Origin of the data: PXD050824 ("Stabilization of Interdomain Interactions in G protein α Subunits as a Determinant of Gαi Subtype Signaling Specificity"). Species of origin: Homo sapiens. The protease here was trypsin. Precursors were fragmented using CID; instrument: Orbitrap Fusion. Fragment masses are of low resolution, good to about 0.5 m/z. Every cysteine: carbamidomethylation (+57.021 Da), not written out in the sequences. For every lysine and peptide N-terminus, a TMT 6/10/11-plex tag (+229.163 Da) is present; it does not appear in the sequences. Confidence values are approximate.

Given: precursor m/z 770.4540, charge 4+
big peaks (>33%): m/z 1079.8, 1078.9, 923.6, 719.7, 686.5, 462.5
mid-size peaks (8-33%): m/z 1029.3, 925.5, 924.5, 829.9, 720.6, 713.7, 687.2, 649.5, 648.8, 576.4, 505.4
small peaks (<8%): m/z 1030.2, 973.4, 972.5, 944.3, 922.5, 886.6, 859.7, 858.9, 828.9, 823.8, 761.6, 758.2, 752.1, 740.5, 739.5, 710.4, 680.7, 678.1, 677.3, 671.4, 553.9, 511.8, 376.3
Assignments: 376.3 is y1 +K, 505.4 is y2 +E, 576.4 is y3 +A, 739.5 is y4 +Y, 923.6 is y6 +PS, 462.5 is y6^2, 829.9 is b12^2, 886.6 is b13^2 +L, 944.3 is b14^2 +D, 1029.3 is b16^2 +GL, 1078.9 is b17^2 +V, 924.5 is y6+i
ID: TSSIIIALTDGKLDGLVPSYAEK
Match probability: 90%
Chemical formula: C131[13C]12H239N28[15N]3O42
Error: +1.2 ppm
Matched intensity: 45%
Backbone bonds with an ion: 9 of 22
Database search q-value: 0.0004
Organism: Homo sapiens